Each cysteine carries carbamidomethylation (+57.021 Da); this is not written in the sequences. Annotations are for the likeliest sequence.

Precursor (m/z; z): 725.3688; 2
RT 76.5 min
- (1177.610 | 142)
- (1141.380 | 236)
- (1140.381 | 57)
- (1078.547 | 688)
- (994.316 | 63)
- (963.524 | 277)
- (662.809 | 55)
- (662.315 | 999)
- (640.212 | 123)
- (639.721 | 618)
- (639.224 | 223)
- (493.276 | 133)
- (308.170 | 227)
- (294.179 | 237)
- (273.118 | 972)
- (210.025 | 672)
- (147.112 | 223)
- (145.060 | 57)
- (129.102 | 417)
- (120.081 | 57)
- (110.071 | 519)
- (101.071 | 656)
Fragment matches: 101.071 = immonium Q, 120.081 = immonium F, 129.102 = y(1)-H2O, 145.060 = b(2), 147.112 = y(1), 273.118 = b(3), 294.179 = y(2), 493.276 = y(4), 963.524 = y(9), 1078.547 = y(10), 1177.610 = y(11)
Rank 1: SGQVDGGKLDAQFK
P(correct): 99%
Precursor mass error: -2.0 ppm; Explained intensity: 50%; Bonds covered: 7 of 13; From protein: ATPase (PP_0919, Q88PD1); Location: 173-186; Taxon: Pseudomonas putida; Residues whose order the peaks leave open: S1-G2, G6-D10, A11-Q12

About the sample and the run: Taxon: Pseudomonas putida KT2440. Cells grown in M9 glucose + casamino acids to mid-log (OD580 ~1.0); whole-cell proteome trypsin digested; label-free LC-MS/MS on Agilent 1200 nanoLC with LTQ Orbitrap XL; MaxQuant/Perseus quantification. Digestion: trypsin. Tandem mass spectra were obtained on LTQ Orbitrap XL.